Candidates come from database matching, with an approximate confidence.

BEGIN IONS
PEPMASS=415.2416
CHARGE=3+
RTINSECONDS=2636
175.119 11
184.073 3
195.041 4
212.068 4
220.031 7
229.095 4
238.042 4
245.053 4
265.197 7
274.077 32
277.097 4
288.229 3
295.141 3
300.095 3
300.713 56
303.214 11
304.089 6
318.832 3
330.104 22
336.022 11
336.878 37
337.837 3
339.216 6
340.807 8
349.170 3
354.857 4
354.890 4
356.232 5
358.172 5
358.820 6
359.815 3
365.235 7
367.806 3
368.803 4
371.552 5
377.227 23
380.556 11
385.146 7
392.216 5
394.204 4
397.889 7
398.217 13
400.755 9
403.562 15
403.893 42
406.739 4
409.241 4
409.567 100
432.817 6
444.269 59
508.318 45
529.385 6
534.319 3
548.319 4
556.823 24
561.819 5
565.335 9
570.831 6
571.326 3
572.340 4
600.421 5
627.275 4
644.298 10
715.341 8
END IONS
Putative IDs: {"NNKSAEAILKR": "near certain, 99%"}
Mods: none
Mass error: -1.2 ppm
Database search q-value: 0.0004
Organism: Homo sapiens
Observed mass: 1242.703 Da
Stretches of unproven order: none
Identified fragments:
175.119  y1
303.214  y2
529.385  y4
265.197  y4 2+
600.421  y5
300.713  y5 2+
365.235  y6 2+
400.755  y7 2+
444.269  y8 2+
508.318  y9 2+
339.216  y9 3+
565.335  y10 2+
377.227  y10 3+
229.095  b2
644.298  b6
715.341  b7
358.172  b7 2+
356.232  y6-H2O 2+
556.823  y10-NH3 2+
212.068  b2-NH3
627.275  b6-NH3
349.170  b7-H2O 2+
409.241  precursor-H2O 3+
409.567  precursor-NH3 3+

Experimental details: The sample originates from Homo sapiens. Experimental condition: material: peripheral blood mononuclear cells; clinical group: acute myeloid leukemia; extract: HLA-bound peptides (immunoprecipitation). Measurement was carried out with no protease digestion. The fragments were produced by CID.